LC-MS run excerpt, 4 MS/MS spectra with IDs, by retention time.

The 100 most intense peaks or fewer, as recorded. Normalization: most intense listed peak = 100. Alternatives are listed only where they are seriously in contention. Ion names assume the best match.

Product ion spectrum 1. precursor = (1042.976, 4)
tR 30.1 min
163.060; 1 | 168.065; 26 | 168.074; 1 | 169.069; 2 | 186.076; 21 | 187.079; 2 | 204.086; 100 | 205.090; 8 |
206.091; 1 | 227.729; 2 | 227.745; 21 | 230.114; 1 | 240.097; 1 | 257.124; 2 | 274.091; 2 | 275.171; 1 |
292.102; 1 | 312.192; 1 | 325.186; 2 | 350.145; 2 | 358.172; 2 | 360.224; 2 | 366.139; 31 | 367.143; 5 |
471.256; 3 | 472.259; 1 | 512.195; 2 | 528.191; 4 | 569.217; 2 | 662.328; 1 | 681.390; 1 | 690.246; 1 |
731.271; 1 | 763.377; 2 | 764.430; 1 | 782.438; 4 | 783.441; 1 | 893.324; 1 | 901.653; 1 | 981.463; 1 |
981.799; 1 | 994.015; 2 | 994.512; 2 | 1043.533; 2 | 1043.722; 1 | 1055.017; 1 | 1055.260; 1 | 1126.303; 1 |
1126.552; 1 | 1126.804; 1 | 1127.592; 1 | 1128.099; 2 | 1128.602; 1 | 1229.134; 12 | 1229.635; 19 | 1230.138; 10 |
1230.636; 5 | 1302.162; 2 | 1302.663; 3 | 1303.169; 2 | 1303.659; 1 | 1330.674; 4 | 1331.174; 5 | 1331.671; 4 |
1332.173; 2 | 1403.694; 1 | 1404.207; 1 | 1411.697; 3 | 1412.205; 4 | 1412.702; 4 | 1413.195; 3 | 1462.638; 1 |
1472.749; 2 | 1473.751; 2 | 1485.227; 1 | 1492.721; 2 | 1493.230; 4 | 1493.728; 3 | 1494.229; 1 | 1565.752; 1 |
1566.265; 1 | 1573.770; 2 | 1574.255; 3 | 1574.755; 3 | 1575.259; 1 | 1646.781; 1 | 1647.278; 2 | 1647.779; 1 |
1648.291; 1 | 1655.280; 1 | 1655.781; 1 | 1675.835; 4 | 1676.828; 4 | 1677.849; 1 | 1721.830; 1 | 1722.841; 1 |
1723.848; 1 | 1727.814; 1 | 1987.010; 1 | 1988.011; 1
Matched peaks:
y5 662.328
y6 +T 763.377
y13 1472.749
b4 471.256
b6 +PL 681.390
b7 +T 782.438
b3-H2O 325.186
b7-H2O 764.430
ox HexNAc-2H2O 168.065
ox HexNAc-H2O 186.076
ox HexNAc 204.086
ox HexHexNAc 366.139
ox HexHexNAcFuc 512.195
ox Hex2HexNAc 528.191
Y0++ 1127.592
Y1++ 1229.134
Y1+Fuc++ 1302.162
Y2++ 1330.674
Y2+Fuc++ 1403.694
Y3++ 1411.697
Y4++ 1492.721
internal TQ 230.114
internal QQ 257.124
internal PLT 312.192
internal TQQ 358.172
ox HexNAc-2H2O M+1 169.069
ox HexNAc-H2O M+1 187.079
ox HexNAc M+1 205.090
ox HexNAc M+2 206.091
ox HexHexNAc M+1 367.143
b4 M+1 472.259
b7 M+1 783.441
Y0++ M+1 1128.099
Y0++ M+2 1128.602
Y1++ M+1 1229.635
Y1++ M+2 1230.138
Y1++ M+3 1230.636
Y1+Fuc++ M+1 1302.663
Y1+Fuc++ M+2 1303.169
Y2++ M+1 1331.174
Y2++ M+2 1331.671
Y2++ M+3 1332.173
Y2+Fuc++ M+1 1404.207
Y3++ M+1 1412.205
Y3++ M+2 1412.702
Y3++ M+3 1413.195
y13 M+1 1473.751
Y4++ M+1 1493.230
Y4++ M+2 1493.728
Y4++ M+3 1494.229
Rank 1: ITQQPLTPASQVNLTC[+57.0215]QVQK carrying about 1915 Da of N-glycan of unsettled composition [90%]

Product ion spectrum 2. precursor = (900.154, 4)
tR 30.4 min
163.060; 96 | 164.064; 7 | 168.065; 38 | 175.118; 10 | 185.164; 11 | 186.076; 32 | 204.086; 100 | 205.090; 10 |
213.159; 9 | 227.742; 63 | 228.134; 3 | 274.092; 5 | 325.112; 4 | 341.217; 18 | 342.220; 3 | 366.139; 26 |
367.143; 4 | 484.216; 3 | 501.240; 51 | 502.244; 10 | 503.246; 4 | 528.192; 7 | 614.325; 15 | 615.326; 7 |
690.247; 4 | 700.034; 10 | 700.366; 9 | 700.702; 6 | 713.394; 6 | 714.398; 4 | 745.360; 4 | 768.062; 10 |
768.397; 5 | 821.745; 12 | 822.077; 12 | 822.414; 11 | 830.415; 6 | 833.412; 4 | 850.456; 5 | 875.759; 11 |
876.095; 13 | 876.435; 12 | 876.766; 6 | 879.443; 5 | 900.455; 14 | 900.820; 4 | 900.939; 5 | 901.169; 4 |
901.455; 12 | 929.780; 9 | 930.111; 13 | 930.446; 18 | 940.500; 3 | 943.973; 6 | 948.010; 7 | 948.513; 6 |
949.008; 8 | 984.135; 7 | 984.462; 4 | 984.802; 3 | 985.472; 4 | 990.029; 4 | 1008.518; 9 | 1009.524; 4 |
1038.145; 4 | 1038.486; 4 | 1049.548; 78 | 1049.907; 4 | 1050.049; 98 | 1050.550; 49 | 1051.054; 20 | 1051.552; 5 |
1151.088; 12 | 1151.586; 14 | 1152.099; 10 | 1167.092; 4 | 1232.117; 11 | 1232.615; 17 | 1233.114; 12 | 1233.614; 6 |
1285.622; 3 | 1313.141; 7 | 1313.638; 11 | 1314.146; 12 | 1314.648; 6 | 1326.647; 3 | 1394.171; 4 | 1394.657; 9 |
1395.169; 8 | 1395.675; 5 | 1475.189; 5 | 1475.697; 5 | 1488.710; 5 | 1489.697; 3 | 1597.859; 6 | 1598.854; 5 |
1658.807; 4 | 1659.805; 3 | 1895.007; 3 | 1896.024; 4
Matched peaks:
y1 +R 175.118
y4 +PND 501.240
y5 +I 614.325
y6 +V 713.394
y7 +H 850.456
y9 +GT 1008.518
y11 +YN 1285.622
b2 +LV 213.159
b3 +Q 341.217
y4-NH3 484.216
a2 185.164
ox HexNAc-2H2O 168.065
ox HexNAc-H2O 186.076
ox HexNAc 204.086
ox HexHexNAc 366.139
ox Hex2HexNAc 528.192
Y1+++ 700.034
Y3+++ 821.745
Y4+++ 875.759
Y5+++ 929.780
Y0++ 948.010
Y1++ 1049.548
Y2++ 1151.088
Y3++ 1232.117
Y4++ 1313.141
Y5++ 1394.171
Y0 1895.007
internal VQ 228.134
ox HexNAc M+1 205.090
b3 M+1 342.220
ox HexHexNAc M+1 367.143
y4 M+1 502.244
y4 M+2 503.246
y5 M+1 615.326
Y1+++ M+1 700.366
Y1+++ M+2 700.702
y6 M+1 714.398
Y3+++ M+1 822.077
Y3+++ M+2 822.414
Y4+++ M+1 876.095
Y4+++ M+2 876.435
Y4+++ M+3 876.766
Y5+++ M+1 930.111
Y5+++ M+2 930.446
Y0++ M+1 948.513
Y0++ M+2 949.008
y9 M+1 1009.524
Y1++ M+1 1050.049
Y1++ M+2 1050.550
Y1++ M+3 1051.054
Y2++ M+1 1151.586
Y3++ M+1 1232.615
Y3++ M+2 1233.114
Y3++ M+3 1233.614
Y4++ M+1 1313.638
Y4++ M+2 1314.146
Y4++ M+3 1314.648
Y0 M+1 1896.024
Rank 1: LVQVGIYN[+1702.5813]GTHVIPNDR [90%]
Modifications: an N-glycan of composition HexNAc2Hex8 on N8; Backbone bonds with an ion: 9 of 16; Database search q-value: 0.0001

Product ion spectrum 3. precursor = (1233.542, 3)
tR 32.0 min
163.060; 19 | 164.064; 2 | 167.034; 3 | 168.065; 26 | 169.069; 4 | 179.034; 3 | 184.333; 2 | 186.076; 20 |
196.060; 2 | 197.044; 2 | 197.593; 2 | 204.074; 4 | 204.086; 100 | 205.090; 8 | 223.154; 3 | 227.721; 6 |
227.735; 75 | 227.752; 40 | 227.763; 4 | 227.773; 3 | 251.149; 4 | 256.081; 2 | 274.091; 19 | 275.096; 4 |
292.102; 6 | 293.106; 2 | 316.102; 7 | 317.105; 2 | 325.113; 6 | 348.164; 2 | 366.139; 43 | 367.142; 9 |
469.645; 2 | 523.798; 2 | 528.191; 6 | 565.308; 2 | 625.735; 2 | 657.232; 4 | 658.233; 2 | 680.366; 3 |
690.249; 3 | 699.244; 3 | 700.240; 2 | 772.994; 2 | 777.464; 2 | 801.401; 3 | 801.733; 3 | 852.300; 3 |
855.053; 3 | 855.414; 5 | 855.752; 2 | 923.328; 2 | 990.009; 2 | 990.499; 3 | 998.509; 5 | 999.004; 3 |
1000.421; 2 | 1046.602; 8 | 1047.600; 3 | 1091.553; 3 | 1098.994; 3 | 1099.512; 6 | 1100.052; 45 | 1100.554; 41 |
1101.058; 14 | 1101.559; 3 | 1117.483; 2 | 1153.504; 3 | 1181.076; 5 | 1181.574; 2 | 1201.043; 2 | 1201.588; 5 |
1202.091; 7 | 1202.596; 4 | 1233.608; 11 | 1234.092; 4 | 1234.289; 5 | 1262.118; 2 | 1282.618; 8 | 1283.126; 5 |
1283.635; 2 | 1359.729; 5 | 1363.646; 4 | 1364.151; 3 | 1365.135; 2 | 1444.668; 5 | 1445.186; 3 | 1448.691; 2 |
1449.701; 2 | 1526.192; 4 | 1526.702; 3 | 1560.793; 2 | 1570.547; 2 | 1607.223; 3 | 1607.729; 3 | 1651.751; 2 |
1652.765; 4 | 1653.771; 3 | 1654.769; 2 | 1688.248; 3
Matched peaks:
y5 565.308
y7 +VI 777.464
y10 +PAT 1046.602
y10++ 523.798
y13 +PSE 1359.729
y13++ 680.366
y15 +SN 1560.793
b2 +HL 251.149
b3-NH3 348.164
a2 223.154
ox HexNAc-2H2O 168.065
ox HexNAc-H2O 186.076
ox HexNAc 204.086
ox HexHexNAc 366.139
ox Hex2HexNAc 528.191
Y2+++ 801.401
Y3+++ 855.414
Y0++ 998.509
Y1++ 1100.052
Y2++ 1201.588
Y3++ 1282.618
Y4++ 1363.646
Y5++ 1444.668
ox HexNAc-2H2O M+1 169.069
ox HexNAc M+1 205.090
ox HexHexNAc M+1 367.142
Y2+++ M+1 801.733
Y3+++ M+1 855.752
Y0++ M+1 999.004
y10 M+1 1047.600
Y1++ M+1 1100.554
Y1++ M+2 1101.058
Y1++ M+3 1101.559
Y2++ M+1 1202.091
Y2++ M+2 1202.596
Y3++ M+1 1283.126
Y3++ M+2 1283.635
Y4++ M+1 1364.151
Rank 1: HLNASNPSEPATVIFTAAR with an N-glycan of about 1703 Da, composition not settled [90%]

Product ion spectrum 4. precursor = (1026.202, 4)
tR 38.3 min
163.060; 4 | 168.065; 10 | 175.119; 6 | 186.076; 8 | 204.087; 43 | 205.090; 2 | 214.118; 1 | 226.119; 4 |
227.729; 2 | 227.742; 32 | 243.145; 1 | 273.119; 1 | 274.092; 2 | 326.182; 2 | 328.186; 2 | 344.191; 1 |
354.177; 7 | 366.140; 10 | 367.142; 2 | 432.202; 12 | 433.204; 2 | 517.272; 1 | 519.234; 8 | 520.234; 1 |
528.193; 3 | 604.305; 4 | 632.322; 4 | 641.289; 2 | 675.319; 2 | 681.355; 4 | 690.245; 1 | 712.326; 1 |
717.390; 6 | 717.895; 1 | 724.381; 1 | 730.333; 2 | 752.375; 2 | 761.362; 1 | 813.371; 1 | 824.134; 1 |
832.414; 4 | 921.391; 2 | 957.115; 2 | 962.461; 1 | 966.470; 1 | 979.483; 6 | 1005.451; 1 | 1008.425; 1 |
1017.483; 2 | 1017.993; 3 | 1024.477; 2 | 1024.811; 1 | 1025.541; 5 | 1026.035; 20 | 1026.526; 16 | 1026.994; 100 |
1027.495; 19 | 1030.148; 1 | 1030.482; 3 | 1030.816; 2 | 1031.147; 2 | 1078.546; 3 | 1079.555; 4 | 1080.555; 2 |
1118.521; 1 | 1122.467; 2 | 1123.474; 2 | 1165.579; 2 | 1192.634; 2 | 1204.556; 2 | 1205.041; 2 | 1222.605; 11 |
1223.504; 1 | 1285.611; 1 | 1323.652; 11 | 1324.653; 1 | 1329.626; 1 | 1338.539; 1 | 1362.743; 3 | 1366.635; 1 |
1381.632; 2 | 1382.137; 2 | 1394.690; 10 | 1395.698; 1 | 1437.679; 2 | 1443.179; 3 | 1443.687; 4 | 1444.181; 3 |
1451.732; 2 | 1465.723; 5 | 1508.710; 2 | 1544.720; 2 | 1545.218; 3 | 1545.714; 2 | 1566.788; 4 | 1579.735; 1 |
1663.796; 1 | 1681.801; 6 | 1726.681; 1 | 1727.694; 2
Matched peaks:
y1 +R 175.119
y3 +PC[+57.0215] 432.202
y4 +S 519.234
y5 +L 632.322
y6 +E 761.362
y7 +C[+57.0215] 921.391
y8 +S 1008.425
y9 +N 1122.467
y10 +T 1223.504
y11 +D 1338.539
b3 +VDI 328.186
b6 +PQQ 681.355
b9 +PMG 966.470
b10 +I 1079.555
b11 +I 1192.634
b13 +AV 1362.743
ox HexNAc-2H2O 168.065
ox HexNAc-H2O 186.076
ox HexNAc 204.087
ox HexHexNAc 366.140
ox Hex2HexNAc 528.193
Y0+++ 962.461
Y1+++ 1030.148
Y0++ 1443.179
Y1++ 1544.720
internal PQ 226.119
internal PQQ 354.177
ox HexNAc M+1 205.090
ox HexHexNAc M+1 367.142
y3 M+1 433.204
y4 M+1 520.234
Y1+++ M+1 1030.482
Y1+++ M+2 1030.816
Y1+++ M+3 1031.147
b10 M+1 1080.555
y9 M+1 1123.474
Y0++ M+1 1443.687
Y0++ M+2 1444.181
Y1++ M+1 1545.218
Y1++ M+2 1545.714
Rank 1: VDIPQQPMGIIAVANDTNSC[+57.0215]ELSPC[+57.0215]R, glycosylated (about 1216 Da of glycan, composition uncertain) [90%]

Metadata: Protease for the digest: trypsin. Fragmentation by HCD.